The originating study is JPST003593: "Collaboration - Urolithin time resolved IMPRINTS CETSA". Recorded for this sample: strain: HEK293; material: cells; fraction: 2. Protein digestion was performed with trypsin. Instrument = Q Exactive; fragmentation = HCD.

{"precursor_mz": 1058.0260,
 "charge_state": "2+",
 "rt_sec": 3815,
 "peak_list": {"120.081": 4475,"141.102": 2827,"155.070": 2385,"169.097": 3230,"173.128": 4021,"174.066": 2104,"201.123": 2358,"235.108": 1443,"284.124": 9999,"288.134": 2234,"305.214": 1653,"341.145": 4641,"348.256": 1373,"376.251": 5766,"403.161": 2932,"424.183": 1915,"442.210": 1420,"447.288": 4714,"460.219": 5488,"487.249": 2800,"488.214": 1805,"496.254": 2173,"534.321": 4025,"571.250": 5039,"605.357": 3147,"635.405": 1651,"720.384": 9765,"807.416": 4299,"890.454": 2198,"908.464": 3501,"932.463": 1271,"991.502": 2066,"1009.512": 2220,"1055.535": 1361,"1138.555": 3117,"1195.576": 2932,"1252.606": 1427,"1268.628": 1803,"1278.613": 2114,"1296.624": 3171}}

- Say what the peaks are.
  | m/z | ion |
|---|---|
| 376.251 | b1 |
| 447.288 | b2 |
| 534.321 | b3 |
| 605.357 | b4 |
| 720.384 | b5 |
| 807.416 | b6 |
| 908.464 | b7 |
| 1009.512 | b8 |
| 1138.555 | b9 |
| 1195.576 | b10 |
| 1296.624 | b11 |
| 890.454 | b7-H2O |
| 991.502 | b8-H2O |
| 1278.613 | b11-H2O |
| 348.256 | a1 |
| 1268.628 | a11 |
| 141.102 | int. PA-CO |
| 169.097 | int. PA |
| 173.128 | int. TV-CO |
| 201.123 | int. TV |
| 284.124 | int. PAD |
| 341.145 | int. PADG |
| 488.214 | int. PADGF |
| 120.081 | imm(F) |
| 305.214 | cleaved tag |

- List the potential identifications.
    (+304.21)-AASADSTTEGTPADGFTVL	0.99